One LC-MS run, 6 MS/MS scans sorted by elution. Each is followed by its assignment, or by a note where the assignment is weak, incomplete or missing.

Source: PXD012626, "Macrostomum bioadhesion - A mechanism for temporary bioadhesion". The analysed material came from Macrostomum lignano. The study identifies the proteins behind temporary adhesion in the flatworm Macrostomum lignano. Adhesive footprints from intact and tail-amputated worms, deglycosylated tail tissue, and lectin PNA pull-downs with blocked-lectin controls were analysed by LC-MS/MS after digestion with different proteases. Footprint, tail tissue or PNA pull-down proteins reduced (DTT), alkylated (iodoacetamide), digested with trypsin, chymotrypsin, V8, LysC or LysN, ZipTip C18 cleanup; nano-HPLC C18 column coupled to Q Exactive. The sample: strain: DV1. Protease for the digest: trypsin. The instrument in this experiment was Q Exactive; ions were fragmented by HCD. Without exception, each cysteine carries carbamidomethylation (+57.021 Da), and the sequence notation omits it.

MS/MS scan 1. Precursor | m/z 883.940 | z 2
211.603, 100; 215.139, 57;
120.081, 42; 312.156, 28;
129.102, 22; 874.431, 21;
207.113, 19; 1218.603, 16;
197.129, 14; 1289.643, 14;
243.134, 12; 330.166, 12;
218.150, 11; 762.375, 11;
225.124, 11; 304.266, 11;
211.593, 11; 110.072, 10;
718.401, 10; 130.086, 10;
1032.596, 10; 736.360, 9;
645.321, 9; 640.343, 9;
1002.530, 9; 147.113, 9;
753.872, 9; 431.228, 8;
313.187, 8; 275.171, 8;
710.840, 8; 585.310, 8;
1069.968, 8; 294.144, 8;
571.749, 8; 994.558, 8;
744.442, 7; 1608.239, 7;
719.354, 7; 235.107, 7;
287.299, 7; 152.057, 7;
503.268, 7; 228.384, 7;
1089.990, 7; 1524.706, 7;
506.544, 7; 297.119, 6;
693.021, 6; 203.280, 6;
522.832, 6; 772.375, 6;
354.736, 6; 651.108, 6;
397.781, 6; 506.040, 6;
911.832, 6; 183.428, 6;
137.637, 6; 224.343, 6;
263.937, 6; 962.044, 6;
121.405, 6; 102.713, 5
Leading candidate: ELSFASEEERKNQAK at M+1 (secure)
Fragment matches: imm. F = 120.08; y1-H2O = 129.10; y1-NH3 = 130.09; y1 = 147.11; a2 = 215.14; y2 = 218.15; b2-H2O = 225.12; b2 = 243.13; b3-H2O = 312.16; b3 = 330.17; y11^2 = 645.32; b12^2 = 710.84; y6 = 744.44; y13^2 = 762.38; prec-H2O^2 = 874.43; y8 = 1002.53; y10 = 1218.60; y11 = 1289.64

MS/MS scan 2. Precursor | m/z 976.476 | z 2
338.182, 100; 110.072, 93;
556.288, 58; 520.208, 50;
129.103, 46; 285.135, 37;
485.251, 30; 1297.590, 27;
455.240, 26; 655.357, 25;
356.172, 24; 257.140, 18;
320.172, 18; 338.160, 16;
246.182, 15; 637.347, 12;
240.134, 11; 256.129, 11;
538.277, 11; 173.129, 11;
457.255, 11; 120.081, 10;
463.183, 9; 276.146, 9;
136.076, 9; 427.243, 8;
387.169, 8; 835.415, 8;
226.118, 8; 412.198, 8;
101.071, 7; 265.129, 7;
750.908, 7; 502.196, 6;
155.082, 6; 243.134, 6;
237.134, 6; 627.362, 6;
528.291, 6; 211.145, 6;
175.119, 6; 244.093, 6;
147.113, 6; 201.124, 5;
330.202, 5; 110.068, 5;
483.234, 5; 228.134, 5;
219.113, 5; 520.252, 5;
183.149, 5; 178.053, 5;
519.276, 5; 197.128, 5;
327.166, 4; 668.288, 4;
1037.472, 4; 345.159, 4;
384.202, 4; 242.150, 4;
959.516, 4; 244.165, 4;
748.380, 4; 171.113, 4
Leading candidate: TVHFAVPYSDSTQGSEKV (secure)
Fragment matches: imm. Q = 101.07; imm. H = 110.07; imm. F = 120.08; imm. Y = 136.08; AV internal = 171.11; a2 = 173.13; VP internal = 197.13; b2 = 201.12; FA internal = 219.11; VH internal = 237.13; y2 = 246.18; HF-CO internal = 257.14; HF internal = 285.14; b3-H2O = 320.17; b3 = 338.18; HFA internal = 356.17; VHF internal = 384.20; VHFA internal = 455.24; a4 = 457.26; PYSD internal = 463.18; b4 = 485.25; y5 = 519.28; a5 = 528.29; b5-H2O = 538.28; b5 = 556.29; a6 = 627.36; b6-H2O = 637.35; b6 = 655.36; y7 = 748.38; y8 = 835.42; y10 = 1037.47; y12 = 1297.59

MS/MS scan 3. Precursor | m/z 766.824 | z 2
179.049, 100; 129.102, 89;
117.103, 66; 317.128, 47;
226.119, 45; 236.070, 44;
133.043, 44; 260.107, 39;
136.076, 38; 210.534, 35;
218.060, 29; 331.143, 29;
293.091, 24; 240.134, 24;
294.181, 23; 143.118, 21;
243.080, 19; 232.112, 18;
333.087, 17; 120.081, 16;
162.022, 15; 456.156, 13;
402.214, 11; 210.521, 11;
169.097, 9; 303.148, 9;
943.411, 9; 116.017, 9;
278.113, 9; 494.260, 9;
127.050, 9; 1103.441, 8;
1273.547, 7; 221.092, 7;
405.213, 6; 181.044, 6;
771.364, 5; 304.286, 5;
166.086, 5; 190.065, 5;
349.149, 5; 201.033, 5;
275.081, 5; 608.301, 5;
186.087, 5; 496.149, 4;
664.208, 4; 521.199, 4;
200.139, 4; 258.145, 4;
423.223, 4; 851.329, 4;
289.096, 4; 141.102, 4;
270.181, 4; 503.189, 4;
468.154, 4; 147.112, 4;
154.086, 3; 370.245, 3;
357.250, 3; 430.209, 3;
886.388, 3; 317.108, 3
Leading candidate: VCGLCGDYNAEKF (probable)
Fragment matches: imm. F = 120.08; imm. C(cam) = 133.04; imm. Y = 136.08; y1 = 166.09; a2 = 232.11; b2 = 260.11; y2 = 294.18; b3 = 317.13; CGL internal = 331.14; CGD internal = 333.09; YNA internal = 349.15; a4 = 402.21; y3-H2O = 405.21; y3 = 423.22; b4 = 430.21; y4 = 494.26; CGDY internal = 496.15; y5 = 608.30; y6 = 771.36; y7 = 886.39; y8 = 943.41; y9 = 1103.44; y11 = 1273.55

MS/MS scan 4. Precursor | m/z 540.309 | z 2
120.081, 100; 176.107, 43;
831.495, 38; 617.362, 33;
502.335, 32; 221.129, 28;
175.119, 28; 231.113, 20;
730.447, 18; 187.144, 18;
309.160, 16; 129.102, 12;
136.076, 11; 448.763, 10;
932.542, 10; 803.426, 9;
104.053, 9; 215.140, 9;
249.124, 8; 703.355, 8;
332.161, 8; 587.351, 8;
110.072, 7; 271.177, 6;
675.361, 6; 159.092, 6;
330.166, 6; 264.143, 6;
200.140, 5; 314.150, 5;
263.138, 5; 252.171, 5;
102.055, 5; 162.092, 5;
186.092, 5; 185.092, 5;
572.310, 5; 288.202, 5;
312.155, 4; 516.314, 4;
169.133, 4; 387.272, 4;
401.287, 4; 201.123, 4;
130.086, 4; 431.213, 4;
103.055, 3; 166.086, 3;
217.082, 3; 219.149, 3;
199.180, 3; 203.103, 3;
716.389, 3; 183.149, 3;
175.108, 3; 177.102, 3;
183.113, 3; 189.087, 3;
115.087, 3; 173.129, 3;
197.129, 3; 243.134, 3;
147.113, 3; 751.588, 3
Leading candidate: FTTLDTIIR (secure)
Fragment matches: imm. F = 120.08; TT-CO internal = 175.11; y1 = 175.12; TT-H2O internal = 185.09; TL-CO internal = 187.14; DT-CO internal = 189.09; TL-H2O internal = 197.13; TT internal = 203.10; TL internal = 215.14; DT internal = 217.08; a2 = 221.13; b2-H2O = 231.11; b2 = 249.12; y2-NH3 = 271.18; y2 = 288.20; TLD-H2O internal = 312.16; TLD internal = 330.17; b3-H2O = 332.16; y3 = 401.29; TTLD internal = 431.21; y4 = 502.34; y5 = 617.36; y6 = 730.45; y7 = 831.50; y8 = 932.54

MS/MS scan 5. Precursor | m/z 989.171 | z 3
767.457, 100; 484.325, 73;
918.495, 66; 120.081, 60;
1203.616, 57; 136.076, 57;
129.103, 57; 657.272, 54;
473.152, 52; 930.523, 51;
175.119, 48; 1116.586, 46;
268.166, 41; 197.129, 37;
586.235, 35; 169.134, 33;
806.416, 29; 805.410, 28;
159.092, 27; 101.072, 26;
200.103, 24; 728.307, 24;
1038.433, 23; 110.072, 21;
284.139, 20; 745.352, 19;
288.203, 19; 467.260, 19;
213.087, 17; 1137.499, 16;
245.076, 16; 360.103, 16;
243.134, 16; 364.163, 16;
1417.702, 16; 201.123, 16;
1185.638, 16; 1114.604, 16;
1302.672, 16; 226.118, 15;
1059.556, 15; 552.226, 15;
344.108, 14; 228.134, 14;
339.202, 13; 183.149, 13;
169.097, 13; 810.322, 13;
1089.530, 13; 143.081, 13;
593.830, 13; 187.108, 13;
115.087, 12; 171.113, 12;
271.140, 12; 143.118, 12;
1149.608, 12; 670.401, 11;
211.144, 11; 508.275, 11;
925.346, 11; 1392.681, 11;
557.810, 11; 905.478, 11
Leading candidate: KFTADEILPVAAQ[Deamidated]YDVSGEYPWPVIR (favoured); alternatively KFTADEILPVAAQYDVSGEYPWPVIR at M+1 (outside chance)
The extra dalton could be deamidation or an isotope peak.
Fragment matches for the first candidate: AA-CO internal = 115.09; imm. F = 120.08; imm. Y = 136.08; AA internal = 143.08; VA-CO internal = 143.12; imm. W = 159.09; VS-H2O internal = 169.10; PV-CO internal = 169.13; VA internal = 171.11; y1 = 175.12; LP-CO internal = 183.15; VS internal = 187.11; PV internal = 197.13; LP internal = 211.14; EI internal = 243.13; DE internal = 245.08; PVA internal = 268.17; PW internal = 284.14; y2 = 288.20; PVAA internal = 339.20; y4 = 484.33; b9^2 = 508.28; b10^2 = 557.81; y5 = 670.40; y6 = 767.46; b7 = 805.41; b8 = 918.50; y7 = 930.52; y8 = 1059.56; b10 = 1114.60; y9 = 1116.59; b11 = 1185.64; y10 = 1203.62; y11 = 1302.67; y12 = 1417.70

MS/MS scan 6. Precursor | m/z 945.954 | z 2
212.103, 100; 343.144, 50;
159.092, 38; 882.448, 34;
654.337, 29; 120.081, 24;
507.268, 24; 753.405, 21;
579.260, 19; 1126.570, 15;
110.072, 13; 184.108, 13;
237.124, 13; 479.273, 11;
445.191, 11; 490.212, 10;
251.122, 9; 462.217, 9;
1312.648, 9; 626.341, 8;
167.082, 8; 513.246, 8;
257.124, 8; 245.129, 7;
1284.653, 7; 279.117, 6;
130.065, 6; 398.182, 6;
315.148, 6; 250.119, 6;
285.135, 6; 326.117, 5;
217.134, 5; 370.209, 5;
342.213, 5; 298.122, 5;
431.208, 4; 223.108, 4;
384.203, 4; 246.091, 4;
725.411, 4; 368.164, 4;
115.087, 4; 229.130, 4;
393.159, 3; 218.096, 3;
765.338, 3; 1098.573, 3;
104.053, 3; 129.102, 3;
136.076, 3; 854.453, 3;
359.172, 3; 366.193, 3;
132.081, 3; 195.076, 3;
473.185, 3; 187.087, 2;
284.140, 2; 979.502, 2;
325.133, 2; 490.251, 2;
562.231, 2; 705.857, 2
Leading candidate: AANIHFVEPFWPNMFA (secure)
Fragment matches: imm. M = 104.05; imm. H = 110.07; a2 = 115.09; imm. F = 120.08; imm. W = 159.09; PN-CO internal = 184.11; PN internal = 212.10; PF-CO internal = 217.13; NM-CO internal = 218.10; a3 = 229.13; y2 = 237.12; PF internal = 245.13; NM internal = 246.09; MF-CO internal = 251.12; b3 = 257.12; MF internal = 279.12; WP internal = 284.14; HF internal = 285.14; a4 = 342.21; PNM internal = 343.14; y3 = 368.16; b4 = 370.21; HFV internal = 384.20; NMF internal = 393.16; WPN internal = 398.18; PFW internal = 431.21; a5 = 479.27; PNMF internal = 490.21; b9^2 = 490.25; b5 = 507.27; HFVE internal = 513.25; y5-NH3 = 562.23; y5 = 579.26; a6 = 626.34; b6 = 654.34; a7 = 725.41; b7 = 753.41; y6 = 765.34; a8 = 854.45; b8 = 882.45; b9 = 979.50; a10 = 1098.57; b10 = 1126.57; a11 = 1284.65; b11 = 1312.65